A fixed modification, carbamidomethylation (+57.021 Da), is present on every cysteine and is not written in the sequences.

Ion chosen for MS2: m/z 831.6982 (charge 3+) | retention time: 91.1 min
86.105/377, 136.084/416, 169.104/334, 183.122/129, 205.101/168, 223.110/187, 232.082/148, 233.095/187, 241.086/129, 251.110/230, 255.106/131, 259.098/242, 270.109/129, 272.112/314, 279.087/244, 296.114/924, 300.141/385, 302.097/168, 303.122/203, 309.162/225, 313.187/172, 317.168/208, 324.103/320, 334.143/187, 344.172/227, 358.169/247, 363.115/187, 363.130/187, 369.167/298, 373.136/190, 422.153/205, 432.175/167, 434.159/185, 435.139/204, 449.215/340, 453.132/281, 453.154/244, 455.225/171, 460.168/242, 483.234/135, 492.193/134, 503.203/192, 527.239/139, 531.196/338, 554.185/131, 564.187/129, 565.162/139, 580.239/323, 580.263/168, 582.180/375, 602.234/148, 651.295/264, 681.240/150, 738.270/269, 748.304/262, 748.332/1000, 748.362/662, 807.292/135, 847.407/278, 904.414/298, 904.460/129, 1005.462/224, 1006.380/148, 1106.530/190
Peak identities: {"y4": 449.215, "y5 +M": 580.263, "y6 +A": 651.295, "y7 +P": 748.362, "y8 +V": 847.407, "y9 +G": 904.460, "y10 +T": 1005.462, "y11 +T": 1106.530, "b2 +CY": 324.103, "b3 +E": 453.154, "b4 +E": 582.180, "b5 +V": 681.240, "b6 +G": 738.270, "y4-NH3": 432.175, "b3-H2O": 435.139, "b4-H2O": 564.187, "b7-H2O": 807.292, "b9-H2O": 1006.380, "a2": 296.114, "a4": 554.185, "internal-PAM": 300.141, "internal-QAI": 313.187, "internal-AMC": 363.115, "internal-YEE": 422.153, "internal-AMCA": 434.159, "internal-PAMC": 460.168, "internal-PAMCA": 531.196, "internal-PAMCAA": 602.234}
Candidates:
1. CYEEVGSQAISYTTGVPAMCAAK, secure, 99%
PTMs: only the fixed ones | Theoretical neutral mass: 2492.1022 Da | Error: -11.8 ppm | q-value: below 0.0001 | Precursor neutral mass: 2492.073 Da | Order not fixed by the main ion series: C1-Y2, S7-Y12, C20-K23

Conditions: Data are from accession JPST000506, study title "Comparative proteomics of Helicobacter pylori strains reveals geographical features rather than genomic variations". Experimental condition: organism: Helicobacter pylori. The protease used was trypsin.